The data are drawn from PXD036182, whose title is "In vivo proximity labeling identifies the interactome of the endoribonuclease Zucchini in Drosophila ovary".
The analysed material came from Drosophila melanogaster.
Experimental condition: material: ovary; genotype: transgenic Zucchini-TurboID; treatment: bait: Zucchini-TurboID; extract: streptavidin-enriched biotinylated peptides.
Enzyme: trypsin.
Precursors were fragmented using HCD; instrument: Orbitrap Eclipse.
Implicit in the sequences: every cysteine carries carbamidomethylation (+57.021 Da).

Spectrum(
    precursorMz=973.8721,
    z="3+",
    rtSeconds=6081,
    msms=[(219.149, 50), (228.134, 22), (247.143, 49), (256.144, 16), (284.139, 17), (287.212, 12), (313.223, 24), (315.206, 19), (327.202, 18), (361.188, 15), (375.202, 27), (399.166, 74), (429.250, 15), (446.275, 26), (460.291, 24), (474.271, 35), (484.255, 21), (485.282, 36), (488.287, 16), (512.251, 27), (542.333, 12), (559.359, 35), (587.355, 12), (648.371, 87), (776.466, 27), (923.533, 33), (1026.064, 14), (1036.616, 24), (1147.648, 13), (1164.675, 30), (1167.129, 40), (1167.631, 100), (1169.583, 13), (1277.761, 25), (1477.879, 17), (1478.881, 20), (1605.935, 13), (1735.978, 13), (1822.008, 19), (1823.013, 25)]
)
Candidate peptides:
1) VFLGGIPWDISEQSLIQIFKPFGSIK	0.90
Modifications: none; Elemental formula: C141H215N31O36; Share of listed intensity explained: 77%; Bond coverage: 12 of 25; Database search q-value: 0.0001; Measured neutral mass: 2918.594 Da; Order not fixed by the main ion series: V1-F2, L3-G5, P7-I10, S11-E12, S14-L15, P21-K26
Fragment matches: 648.371 is y6, 776.466 is y7, 923.533 is y8, 1036.616 is y9, 1164.675 is y10, 1277.761 is y11, 1477.879 is y13, 1605.935 is y14, 1822.008 is y16, 1167.129 is y20++, 247.143 is b2, 474.271 is b5, 587.355 is b6, 1147.648 is y10-NH3, 219.149 is a2, 446.275 is a5, 559.359 is a6, 228.134 is int LGG, 256.144 is int PW-CO, 284.139 is int PW, 375.202 is int FLGG, 399.166 is int PWD, 512.251 is int IPWD, 1167.631 is y20++ M+1, 1478.881 is y13 M+1, 1823.013 is y16 M+1